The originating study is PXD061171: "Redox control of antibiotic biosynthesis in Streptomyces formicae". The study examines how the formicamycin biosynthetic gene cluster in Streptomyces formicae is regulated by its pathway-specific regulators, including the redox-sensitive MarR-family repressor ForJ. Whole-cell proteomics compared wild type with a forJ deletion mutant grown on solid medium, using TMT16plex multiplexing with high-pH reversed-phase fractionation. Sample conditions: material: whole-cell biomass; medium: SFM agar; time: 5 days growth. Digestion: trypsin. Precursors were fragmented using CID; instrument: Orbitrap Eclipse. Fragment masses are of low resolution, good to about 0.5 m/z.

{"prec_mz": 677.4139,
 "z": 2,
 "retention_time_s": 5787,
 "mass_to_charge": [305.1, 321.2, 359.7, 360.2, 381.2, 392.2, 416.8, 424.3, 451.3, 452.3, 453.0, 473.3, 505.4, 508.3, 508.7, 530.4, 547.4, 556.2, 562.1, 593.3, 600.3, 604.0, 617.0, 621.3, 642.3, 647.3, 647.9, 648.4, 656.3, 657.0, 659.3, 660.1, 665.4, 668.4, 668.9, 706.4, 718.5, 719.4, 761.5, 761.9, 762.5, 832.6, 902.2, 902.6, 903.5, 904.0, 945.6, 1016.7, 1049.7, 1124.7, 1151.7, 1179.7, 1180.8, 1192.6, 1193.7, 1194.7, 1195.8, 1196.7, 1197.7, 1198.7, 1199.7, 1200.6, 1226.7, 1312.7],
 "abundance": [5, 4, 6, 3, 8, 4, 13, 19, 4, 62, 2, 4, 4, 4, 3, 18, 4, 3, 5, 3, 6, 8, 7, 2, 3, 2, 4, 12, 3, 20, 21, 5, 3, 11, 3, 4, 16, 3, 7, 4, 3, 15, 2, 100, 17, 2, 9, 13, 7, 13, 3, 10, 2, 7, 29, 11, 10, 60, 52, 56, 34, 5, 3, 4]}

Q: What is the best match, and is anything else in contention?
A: {"(+304.21)-FPVLALAYR": "99%"}

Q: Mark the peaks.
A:
- y_5, 593.3
- y_6, 706.4
- y_8, 902.6
- b_1, 452.3
- b_3, 648.4
- b_4, 761.5
- b_5, 832.6
- b_6, 945.6
- b_7, 1016.7
- b_8, 1179.7
- y_2-NH3, 321.2
- y_3-NH3, 392.2
- y_4-NH3, 505.4
- a_1, 424.3
- a_8, 1151.7
- precursor-H2O++, 668.4
- y_8 isotope, 903.5
- b_8 isotope, 1180.8

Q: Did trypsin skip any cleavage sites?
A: The peptide contains none.

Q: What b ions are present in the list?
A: b1, b3, b4, b5, b6, b7 and b8.

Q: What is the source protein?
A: Putative secreted protein (KY5_1762c, A0A291Q4S2), residues 187 to 195.